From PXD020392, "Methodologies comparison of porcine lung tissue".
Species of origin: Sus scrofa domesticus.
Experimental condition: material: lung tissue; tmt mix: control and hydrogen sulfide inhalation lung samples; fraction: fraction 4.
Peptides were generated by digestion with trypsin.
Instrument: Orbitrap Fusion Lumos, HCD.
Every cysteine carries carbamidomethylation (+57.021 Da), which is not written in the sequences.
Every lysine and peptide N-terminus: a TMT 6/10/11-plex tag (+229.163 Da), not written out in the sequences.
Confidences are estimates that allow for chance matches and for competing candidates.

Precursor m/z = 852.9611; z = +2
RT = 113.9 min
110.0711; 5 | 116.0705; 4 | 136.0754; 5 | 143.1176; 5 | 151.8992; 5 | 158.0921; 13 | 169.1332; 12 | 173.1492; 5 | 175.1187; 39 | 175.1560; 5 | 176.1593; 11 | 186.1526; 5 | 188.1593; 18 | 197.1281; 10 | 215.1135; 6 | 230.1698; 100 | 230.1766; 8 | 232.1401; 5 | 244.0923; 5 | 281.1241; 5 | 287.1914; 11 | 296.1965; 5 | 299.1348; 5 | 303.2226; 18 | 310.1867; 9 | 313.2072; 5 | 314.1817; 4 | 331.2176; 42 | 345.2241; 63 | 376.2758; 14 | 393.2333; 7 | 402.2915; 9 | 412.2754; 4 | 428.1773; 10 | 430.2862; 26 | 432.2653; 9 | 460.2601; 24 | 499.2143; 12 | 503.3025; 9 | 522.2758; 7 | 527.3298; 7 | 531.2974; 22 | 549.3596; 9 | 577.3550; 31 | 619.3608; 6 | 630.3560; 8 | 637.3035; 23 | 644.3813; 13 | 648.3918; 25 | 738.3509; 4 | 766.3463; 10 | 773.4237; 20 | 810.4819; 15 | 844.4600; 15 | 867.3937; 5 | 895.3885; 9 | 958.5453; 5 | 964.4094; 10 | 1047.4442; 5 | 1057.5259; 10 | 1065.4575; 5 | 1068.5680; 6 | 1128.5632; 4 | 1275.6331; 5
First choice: TVFAPSNEAVDGLR - confident
Modifications: only the fixed ones | Calculated mass: 1703.9045 Da | Precursor error: +1.8 ppm | Intensity explained: 53% | Backbone bonds with an ion: 7 of 13 | Precursor neutral mass: 1703.908 Da | Specificity: one end was not made by the enzyme
Peak identities: 175.12 y1, 345.22 y3, 630.36 y6, 1057.53 y10, 1128.56 y11, 1275.63 y12, 331.22 b1, 430.29 b2, 577.36 b3, 648.39 b4, 158.09 y1-NH3, 412.28 b2-H2O, 303.22 a1, 402.29 a2, 549.36 a3, 244.09 NE internal, 281.12 PSN-H2O internal, 299.13 PSN internal, 428.18 PSNE internal, 499.21 PSNEA internal, 230.17 tag ion